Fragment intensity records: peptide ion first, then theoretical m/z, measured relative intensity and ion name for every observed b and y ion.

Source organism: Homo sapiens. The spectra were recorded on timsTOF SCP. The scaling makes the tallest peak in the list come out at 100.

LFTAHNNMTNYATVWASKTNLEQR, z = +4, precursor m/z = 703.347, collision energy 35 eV
303.178 29 y2
432.220 19 y3
433.245 17 b4
488.265 63 y8++
515.742 25 b9++
523.783 33 y9++
545.304 12 y4
570.303 20 b5
616.823 100 y10++
654.296 22 b11++
659.347 28 y5
666.357 20 y11++
716.881 39 y12++
752.399 28 y13++
760.395 10 y6
798.389 10 b7
833.931 32 y14++
888.490 17 y7
890.952 13 y15++
929.430 17 b8
975.522 28 y8
1046.559 21 y9
1144.520 5 b10
1190.081 21 b21++
1232.638 8 y10

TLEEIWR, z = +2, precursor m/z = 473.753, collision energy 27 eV
215.139 31 b2
344.182 32 b3
361.198 41 y2
473.224 10 b4
474.282 46 y3
586.308 9 b5
603.325 34 y4
732.367 100 y5
772.388 13 b6
845.452 16 y6

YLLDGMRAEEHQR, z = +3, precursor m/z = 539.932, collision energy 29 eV
277.155 6 b2
440.236 20 y3
525.258 17 b9++
557.265 20 y9++
569.279 36 y4
614.778 66 y10++
658.309 17 b11++
671.320 100 y11++
727.862 90 y12++
769.359 31 y6

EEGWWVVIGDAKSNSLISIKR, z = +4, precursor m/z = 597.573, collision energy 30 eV
259.092 22 b2
303.214 26 y2
316.114 20 b3
365.253 34 y6++
416.298 15 y3
502.193 13 b4
503.330 100 y4
573.354 32 y10++
608.872 24 y11++
616.414 18 y5
666.386 27 y12++
688.273 12 b5
694.896 29 y13++
729.498 9 y6
751.438 37 y14++
787.341 29 b6
800.973 25 y15++
816.530 18 y7
930.573 20 y8
1017.605 14 y9
1036.586 9 y18++
1145.700 12 y10

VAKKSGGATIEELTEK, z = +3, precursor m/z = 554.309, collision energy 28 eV
276.155 51 y2
350.211 22 b8++
377.203 23 y3
400.735 61 b9++
431.232 27 y7++
457.277 43 b10++
481.756 64 y8++
490.287 13 y4
514.335 20 b5
521.798 29 b11++
571.356 24 b6
586.320 53 b12++
617.812 42 y12++
619.330 27 y5
628.378 14 b7
681.859 27 y13++
699.415 54 b8
745.907 36 y14++
748.372 100 y6
781.425 6 y15++
800.462 48 b9
861.456 12 y7
962.504 5 y8

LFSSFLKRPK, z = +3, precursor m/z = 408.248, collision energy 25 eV
244.166 62 y2
394.761 48 y6++
400.267 29 y3
438.277 83 y7++
481.793 59 y8++
528.362 53 y4
555.327 66 y9++
641.446 100 y5
788.514 57 y6
875.546 43 y7
962.578 48 y8

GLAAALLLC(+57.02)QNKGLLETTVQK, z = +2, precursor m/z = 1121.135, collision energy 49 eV
242.150 10 b3
275.171 46 y2
313.187 100 b4
374.240 31 y3
384.224 59 b5
475.287 77 y4
497.308 62 b6
576.335 52 y5
610.392 61 b7
723.476 12 b8
818.462 66 y7
988.567 40 y9
1116.662 35 y10

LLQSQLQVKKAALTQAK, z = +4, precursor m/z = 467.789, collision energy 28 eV
218.150 78 y2
346.208 44 y3
442.266 15 b4
447.256 89 y4
479.806 78 y9++
529.340 29 y10++
560.340 94 y5
570.325 33 b5
593.369 100 y11++
631.377 90 y6
649.911 12 y12++
702.414 68 y7
757.457 88 y14++
830.509 68 y8
958.604 72 y9
1057.673 57 y10

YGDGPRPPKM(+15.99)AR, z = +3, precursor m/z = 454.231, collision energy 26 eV
246.156 77 y2
336.119 37 b3
358.200 67 y6++
393.191 39 y3
484.777 66 y8++
490.193 57 b5
513.287 9 y9++
521.286 41 y4
570.801 56 y10++
599.311 100 y11++
715.392 29 y6

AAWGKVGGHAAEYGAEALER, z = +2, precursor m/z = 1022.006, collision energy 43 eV
329.161 13 b3
386.182 29 b4
488.283 99 y4
514.277 69 b5
613.346 68 b6
617.325 50 y5
670.367 97 b7
745.384 42 y7
864.448 58 b9
908.447 100 y8
935.485 35 b10
1430.666 27 y14

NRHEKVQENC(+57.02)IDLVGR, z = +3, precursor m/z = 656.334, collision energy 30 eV
232.140 52 y2
271.151 42 b2
331.209 58 y3
333.178 44 b5++
382.712 50 b6++
408.210 50 b3
444.293 63 y4
446.741 29 b7++
511.262 38 b8++
537.253 100 b4
538.264 39 y9++
559.320 96 y5
568.284 44 b9++
602.293 33 y10++
648.299 49 b10++
665.348 54 b5
672.404 62 y6
704.841 41 b11++
715.875 58 y12++
762.355 46 b12++
764.416 18 b6
780.396 45 y13++
832.435 38 y7
848.925 53 y14++
868.431 38 b14++
892.475 23 b7
946.477 62 y8
1075.520 43 y9
1302.647 14 y11

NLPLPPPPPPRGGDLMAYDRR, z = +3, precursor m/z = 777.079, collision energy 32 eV
228.134 43 b2
325.187 87 b3
331.220 45 y2
438.271 100 b4
462.740 43 y7++
535.324 50 b5
632.377 8 b6
703.852 8 y12++
800.904 64 y14++
849.431 14 y15++
897.957 36 y16++
924.472 31 y7
946.483 46 y17++
1000.009 36 b19++
1003.025 16 y18++
1051.552 28 y19++